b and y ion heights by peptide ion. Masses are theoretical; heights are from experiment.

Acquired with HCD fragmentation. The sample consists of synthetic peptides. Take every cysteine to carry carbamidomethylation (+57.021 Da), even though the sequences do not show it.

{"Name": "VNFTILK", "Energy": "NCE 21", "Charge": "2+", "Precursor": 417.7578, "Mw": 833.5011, "peaks": [[147.113, 167, "y1"], [214.119, 458, "b2"], [260.197, 107, "y2"], [311.202, 21, "y5(2+)"], [361.187, 33, "b3"], [368.224, 29, "y6(2+)"], [373.281, 85, "y3"], [462.235, 14, "b4"], [474.329, 183, "y4"], [575.319, 15, "b5"], [621.397, 999, "y5"], [688.403, 9, "b6"], [735.440, 905, "y6"]]}

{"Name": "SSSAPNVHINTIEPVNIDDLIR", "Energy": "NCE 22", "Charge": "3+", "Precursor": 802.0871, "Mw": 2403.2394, "peaks": [[175.071, 60, "b2"], [175.119, 66, "y1"], [262.103, 41, "b3"], [333.140, 74, "b4"], [401.287, 21, "y3"], [516.314, 33, "y4"], [527.798, 999, "y9(2+)"], [554.773, 131, "b11(2+)"], [592.320, 178, "y10(2+)"], [611.315, 134, "b12(2+)"], [631.341, 139, "y5"], [643.305, 44, "b7"], [675.836, 446, "b13(2+)"], [724.362, 81, "b14(2+)"], [744.425, 113, "y6"], [773.897, 117, "b15(2+)"], [830.918, 47, "b16(2+)"], [858.468, 223, "y7"], [887.460, 85, "b17(2+)"], [893.448, 53, "b9"], [957.536, 54, "y8"], [1007.490, 135, "b10"], [1036.560, 426, "y18(2+)"], [1054.589, 798, "y9"], [1072.079, 69, "y19(2+)"], [1108.538, 67, "b11"], [1115.595, 165, "y20(2+)"], [1183.632, 281, "y10"], [1221.622, 99, "b12"], [1350.665, 352, "b13"]]}

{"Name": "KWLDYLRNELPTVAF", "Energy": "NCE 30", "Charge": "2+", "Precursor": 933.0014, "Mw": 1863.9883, "peaks": [[166.086, 162, "y1"], [237.123, 223, "y2"], [315.182, 106, "b2"], [336.192, 79, "y3"], [428.266, 110, "b3"], [534.292, 811, "y5"], [543.293, 220, "b4"], [609.817, 184, "b9(2+)"], [647.376, 68, "y6"], [666.359, 737, "b10(2+)"], [706.356, 85, "b5"], [714.885, 339, "b11(2+)"], [765.409, 999, "b12(2+)"], [814.943, 894, "b13(2+)"], [819.440, 80, "b6"], [850.462, 845, "b14(2+)"], [975.541, 60, "b7"], [1046.563, 108, "y9"], [1089.584, 35, "b8"], [1159.647, 82, "y10"], [1218.627, 289, "b9"], [1322.710, 118, "y11"], [1331.711, 760, "b10"], [1437.737, 71, "y12"], [1529.811, 35, "b12"], [1550.821, 60, "y13"]]}

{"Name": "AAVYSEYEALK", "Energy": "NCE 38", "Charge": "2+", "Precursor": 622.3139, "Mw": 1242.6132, "peaks": [[143.081, 954, "b2"], [147.113, 387, "y1"], [242.150, 579, "b3"], [260.197, 338, "y2"], [331.234, 654, "y3"], [405.213, 14, "b4"], [460.277, 368, "y4"], [501.743, 12, "y8(2+)"], [623.340, 446, "y5"], [752.383, 232, "y6"], [839.415, 999, "y7"], [1002.478, 699, "y8"], [1101.546, 95, "y9"], [1172.583, 19, "y10"]]}

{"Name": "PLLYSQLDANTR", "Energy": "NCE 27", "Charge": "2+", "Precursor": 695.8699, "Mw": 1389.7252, "peaks": [[175.119, 26, "y1"], [211.144, 999, "b2"], [276.167, 34, "y2"], [324.228, 683, "b3"], [390.210, 44, "y3"], [409.212, 4, "y7(2+)"], [452.728, 16, "y8(2+)"], [461.247, 263, "y4"], [487.292, 165, "b4"], [534.259, 26, "y9(2+)"], [574.324, 64, "b5"], [576.274, 273, "y5"], [590.801, 56, "y10(2+)"], [647.344, 26, "y11(2+)"], [689.358, 313, "y6"], [702.382, 58, "b6"], [815.466, 43, "b7"], [817.416, 265, "y7"], [904.448, 969, "y8"], [930.493, 44, "b8"], [1001.530, 11, "b9"], [1067.512, 998, "y9"], [1115.573, 5, "b10"], [1180.596, 746, "y10"], [1293.680, 117, "y11"]]}

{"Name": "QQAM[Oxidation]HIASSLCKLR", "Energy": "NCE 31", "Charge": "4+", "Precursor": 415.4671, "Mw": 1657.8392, "peaks": [[175.119, 345, "y1"], [288.203, 404, "y2"], [288.668, 271, "y4(2+)"], [345.210, 191, "y5(2+)"], [388.726, 194, "y6(2+)"], [395.557, 307, "y10(3+)"], [416.298, 610, "y3"], [432.242, 471, "y7(2+)"], [444.569, 184, "y11(3+)"], [467.761, 733, "y8(2+)"], [524.303, 291, "y9(2+)"], [576.329, 999, "y4"], [592.832, 293, "y10(2+)"], [689.413, 213, "y5"], [776.445, 197, "y6"], [863.477, 248, "y7"], [934.514, 219, "y8"]]}

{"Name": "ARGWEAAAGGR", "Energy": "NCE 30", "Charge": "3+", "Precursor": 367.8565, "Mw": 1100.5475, "peaks": [[175.119, 213, "y1"], [180.603, 32, "y4(2+)"], [228.146, 48, "b2"], [232.140, 44, "y2"], [236.127, 37, "b4(2+)"], [285.167, 58, "b3"], [289.162, 695, "y3"], [300.648, 35, "b5(2+)"], [336.167, 53, "b6(2+)"], [360.199, 999, "y4"], [431.236, 629, "y5"], [471.246, 266, "b4"], [502.273, 252, "y6"], [600.289, 735, "b5"], [671.326, 430, "b6"], [742.363, 139, "b7"]]}